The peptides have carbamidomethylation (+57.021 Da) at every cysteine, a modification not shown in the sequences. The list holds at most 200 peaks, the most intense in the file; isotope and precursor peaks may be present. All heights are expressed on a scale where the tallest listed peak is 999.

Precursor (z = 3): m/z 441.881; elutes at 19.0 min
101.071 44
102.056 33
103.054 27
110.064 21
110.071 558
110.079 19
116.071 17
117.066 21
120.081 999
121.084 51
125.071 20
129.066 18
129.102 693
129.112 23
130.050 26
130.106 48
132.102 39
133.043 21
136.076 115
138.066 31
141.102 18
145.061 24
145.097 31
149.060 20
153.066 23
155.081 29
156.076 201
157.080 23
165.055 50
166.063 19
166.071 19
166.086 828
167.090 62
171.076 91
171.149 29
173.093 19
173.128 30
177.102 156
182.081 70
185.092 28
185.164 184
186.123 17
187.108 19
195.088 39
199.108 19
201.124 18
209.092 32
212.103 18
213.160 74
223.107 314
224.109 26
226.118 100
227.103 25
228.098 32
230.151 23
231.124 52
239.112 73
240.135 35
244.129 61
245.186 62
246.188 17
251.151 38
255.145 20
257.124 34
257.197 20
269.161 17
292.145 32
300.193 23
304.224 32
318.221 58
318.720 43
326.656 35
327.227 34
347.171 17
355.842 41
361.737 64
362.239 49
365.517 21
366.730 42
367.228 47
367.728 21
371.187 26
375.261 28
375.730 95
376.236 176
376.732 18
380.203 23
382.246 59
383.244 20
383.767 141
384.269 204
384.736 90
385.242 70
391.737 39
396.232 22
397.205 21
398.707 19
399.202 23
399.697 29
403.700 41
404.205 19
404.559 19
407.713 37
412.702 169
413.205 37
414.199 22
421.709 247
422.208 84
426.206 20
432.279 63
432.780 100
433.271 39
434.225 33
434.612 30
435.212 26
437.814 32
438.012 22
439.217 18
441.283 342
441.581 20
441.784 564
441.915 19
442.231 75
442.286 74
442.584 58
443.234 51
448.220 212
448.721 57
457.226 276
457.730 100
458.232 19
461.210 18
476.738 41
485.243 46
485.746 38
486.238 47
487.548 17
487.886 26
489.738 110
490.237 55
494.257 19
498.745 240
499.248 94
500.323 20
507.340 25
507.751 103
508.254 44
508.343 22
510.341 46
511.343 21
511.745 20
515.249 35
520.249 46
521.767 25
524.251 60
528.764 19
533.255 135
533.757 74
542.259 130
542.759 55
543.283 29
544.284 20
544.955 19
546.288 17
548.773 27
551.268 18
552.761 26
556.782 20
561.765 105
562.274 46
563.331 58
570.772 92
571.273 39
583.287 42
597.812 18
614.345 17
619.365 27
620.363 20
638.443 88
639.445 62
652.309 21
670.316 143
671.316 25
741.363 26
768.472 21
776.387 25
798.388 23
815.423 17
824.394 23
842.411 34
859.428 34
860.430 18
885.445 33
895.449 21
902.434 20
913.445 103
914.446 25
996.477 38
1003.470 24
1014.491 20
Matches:
- HTSRATSTATSGF 99%
Monoisotopic mass: 1322.6215 Da | Intensity explained: 39% | Taxon: Homo sapiens | Cleavage: one end was not made by the enzyme
Peaks accounted for: immonium H (110.071), internal-SG-CO (117.066), immonium F (120.081), immonium F iso1 (121.084), immonium R (129.112), internal-SG (145.061), internal-AT-CO (145.097), internal-AT-H2O (155.081), y1 (166.086), y1 iso1 (167.090), internal-AT (173.093), y2 (223.107), y2 iso1 (224.109), b2 (239.112), b7^2 (371.187), b8-H2O^2 (412.702), b8-H2O^2 iso1 (413.205), b8^2 (421.709), b8^2 iso1 (422.208), b9-H2O^2 (448.220), b9-H2O^2 iso1 (448.721), b9^2 (457.226), b9^2 iso1 (457.730), b9^2 iso2 (458.232), b10-H2O^2 (498.745), b10-H2O^2 iso1 (499.248), b10^2 (507.751), b10^2 iso1 (508.254), b11-H2O^2 (542.259), b11-H2O^2 iso1 (542.759), b11^2 (551.268), b12-H2O^2 (570.772), b12-H2O^2 iso1 (571.273), b7 (741.363), b8-H2O (824.394), b8 (842.411), b9 (913.445), b9 iso1 (914.446), b10-H2O (996.477), b10 (1014.491)

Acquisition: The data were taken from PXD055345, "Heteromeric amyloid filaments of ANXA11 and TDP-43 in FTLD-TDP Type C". Organism: Homo sapiens. Sarkosyl-insoluble filaments, HFIP disassembly, urea, reduction/alkylation, chymotrypsin digestion, STAGE-tip fractionation (5-60% MeCN), nanoLC C18, Q Exactive Plus, DDA top15. The sample: material: prefrontal cortex, sarkosyl-insoluble filament extract; clinical group: FTLD-TDP type C; extract: sarkosyl-insoluble, chymotrypsin digest; fraction: 2. The digest was prepared with chymotrypsin. The peptide ions were fragmented by HCD; the mass spectrometer was Q Exactive Plus.